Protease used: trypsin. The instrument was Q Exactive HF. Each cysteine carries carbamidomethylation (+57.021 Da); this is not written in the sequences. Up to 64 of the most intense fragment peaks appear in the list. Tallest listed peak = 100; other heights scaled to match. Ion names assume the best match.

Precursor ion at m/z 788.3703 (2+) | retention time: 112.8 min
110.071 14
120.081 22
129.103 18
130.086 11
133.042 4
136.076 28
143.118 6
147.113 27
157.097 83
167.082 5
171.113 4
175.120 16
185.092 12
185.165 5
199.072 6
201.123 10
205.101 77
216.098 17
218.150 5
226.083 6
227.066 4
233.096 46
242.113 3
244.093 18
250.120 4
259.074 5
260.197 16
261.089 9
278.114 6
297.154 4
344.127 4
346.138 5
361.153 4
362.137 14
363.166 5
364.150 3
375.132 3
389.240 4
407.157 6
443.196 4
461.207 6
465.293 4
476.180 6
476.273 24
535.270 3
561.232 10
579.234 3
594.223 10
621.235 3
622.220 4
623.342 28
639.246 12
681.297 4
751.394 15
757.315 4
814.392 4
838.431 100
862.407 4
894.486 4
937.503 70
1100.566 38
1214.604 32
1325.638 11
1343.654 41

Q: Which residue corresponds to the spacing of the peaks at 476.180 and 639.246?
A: For a gap of 163.066, the match is tyrosine (Y), with residue mass 163.063.

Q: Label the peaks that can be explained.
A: 147.113 (y1 +K), 260.197 (y2 +I), 389.240 (y3 +E), 476.273 (y4 +S), 623.342 (y5 +F), 751.394 (y6 +Q), 838.431 (y7 +S), 937.503 (y8 +V), 1100.566 (y9 +Y), 1214.604 (y10 +N), 1343.654 (y11 +E), 233.096 (b2 +TM), 362.137 (b3 +E), 476.180 (b4 +N), 639.246 (b5 +Y), 129.103 (y1-H2O), 130.086 (y1-NH3), 1325.638 (y11-H2O), 344.127 (b3-H2O), 621.235 (b5-H2O), 622.220 (b5-NH3), 205.101 (a2), 216.098 (internal SQ), 226.083 (internal EN-H2O), 244.093 (internal EN), 250.120 (internal NY-CO), 261.089 (internal ME), 278.114 (internal NY), 346.138 (internal FSE-H2O), 363.166 (internal SQF), 364.150 (internal FSE), 375.132 (internal MEN), 407.157 (internal ENY), 120.081 (imm. F), 136.076 (imm. Y)

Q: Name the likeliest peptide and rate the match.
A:
#1 TMENYVSQFSEIK | secure, 99%